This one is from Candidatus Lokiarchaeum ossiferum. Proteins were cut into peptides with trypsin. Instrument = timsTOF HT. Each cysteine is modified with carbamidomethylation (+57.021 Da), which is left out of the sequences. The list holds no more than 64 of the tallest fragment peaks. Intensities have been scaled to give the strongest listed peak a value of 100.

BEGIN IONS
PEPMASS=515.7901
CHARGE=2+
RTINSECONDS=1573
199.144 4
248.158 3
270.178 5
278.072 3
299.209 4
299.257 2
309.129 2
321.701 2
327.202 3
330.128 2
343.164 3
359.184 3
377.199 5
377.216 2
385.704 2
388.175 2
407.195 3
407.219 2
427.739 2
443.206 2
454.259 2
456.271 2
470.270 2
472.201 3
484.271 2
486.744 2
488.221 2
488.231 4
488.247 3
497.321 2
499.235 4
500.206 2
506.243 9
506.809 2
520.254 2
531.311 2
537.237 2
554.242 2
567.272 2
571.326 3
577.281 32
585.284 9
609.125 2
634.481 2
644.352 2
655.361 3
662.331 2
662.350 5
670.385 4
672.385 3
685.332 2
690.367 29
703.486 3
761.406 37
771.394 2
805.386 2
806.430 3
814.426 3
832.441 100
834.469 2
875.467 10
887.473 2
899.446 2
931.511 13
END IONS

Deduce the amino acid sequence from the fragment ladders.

The precursor is at m/z 515.7901, its charge is 2+, and its neutral mass is 1029.566 Da.

Series: y; read from: C-terminus; start: water plus a proton (19.018):
y2 248.158: +229.140 = maybe K + T; order not shown
y3 377.199: +129.041 = E
y4 506.243: +129.044 = E
y5 577.281: +71.038 = A
y6 690.367: +113.086 = L/I
y7 761.406: +71.039 = A
y8 832.441: +71.035 = A
y9 931.511: +99.070 = V
What is left from the last y ion to MH+: 99.06 = V

b ladder as read from the N-terminus, with a proton (1.007) as the base:
b2 199.144: +198.137 = maybe V + V
b3 270.178: +71.034 = A

That gives VVAALAEE(229.140 Da); these steps do not settle the rest. Read L as L or I.

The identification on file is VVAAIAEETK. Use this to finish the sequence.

229.140: TK, 229.143 by calculation
Its calculated mass is 1029.571 Da, and the precursor gives 1029.566.

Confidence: 99%
Fragment matches:
* 199.14 = b2+
* 248.16 = y2+
* 270.18 = b3+
* 327.20 = int(AAIA)
* 330.13 = int(AEE)
* 377.20 = y3+
* 488.23 = y4-H2O+
* 506.24 = y4+
* 577.28 = y5+
* 690.37 = y6+
* 761.41 = y7+
* 814.43 = y8-H2O+
* 832.44 = y8+
* 931.51 = y9+